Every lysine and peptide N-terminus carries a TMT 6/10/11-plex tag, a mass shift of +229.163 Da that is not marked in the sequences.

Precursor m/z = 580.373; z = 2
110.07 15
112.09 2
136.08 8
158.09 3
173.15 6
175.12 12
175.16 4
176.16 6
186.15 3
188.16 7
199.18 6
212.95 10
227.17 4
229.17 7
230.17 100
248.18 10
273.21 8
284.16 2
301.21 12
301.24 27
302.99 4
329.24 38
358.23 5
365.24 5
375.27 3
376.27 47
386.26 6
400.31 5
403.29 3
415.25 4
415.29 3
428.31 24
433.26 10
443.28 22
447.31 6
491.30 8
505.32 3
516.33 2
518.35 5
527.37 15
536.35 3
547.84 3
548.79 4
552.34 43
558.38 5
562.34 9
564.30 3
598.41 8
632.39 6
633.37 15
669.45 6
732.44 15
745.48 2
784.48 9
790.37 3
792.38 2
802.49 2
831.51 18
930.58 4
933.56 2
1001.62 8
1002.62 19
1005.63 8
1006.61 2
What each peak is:
230.17 tag ion
301.24 a_1
329.24 b_1
376.27 y_1
400.31 a_2
428.31 b_2
491.30 y_2
527.37 b_3
562.34 y_3
598.41 b_4
633.37 y_4
669.45 b_5
732.44 y_5
784.48 b_6
831.51 y_6
Rank 1: VVVAADK (very strong, 99%)
Molecular formula: C47[13C]8H96N10[15N]2O14
Monoisotopic mass: 1158.7378 Da
Backbone bonds with an ion: 6 of 6
From protein: Titin (TTN, A0A5F5PKC5)
Observed mass: 1158.731 Da

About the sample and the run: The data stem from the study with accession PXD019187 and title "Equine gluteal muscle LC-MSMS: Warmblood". The biological source of the sample is Equus caballus. The sample: strain: Warmblood; material: gluteus medius muscle; mixed groups: myofibrillar myopathy and control horses in one TMT10 set; extract: RIPA buffer protein extract, tryptic peptides. Protease for the digest: trypsin. Instrument of acquisition: Q Exactive HF.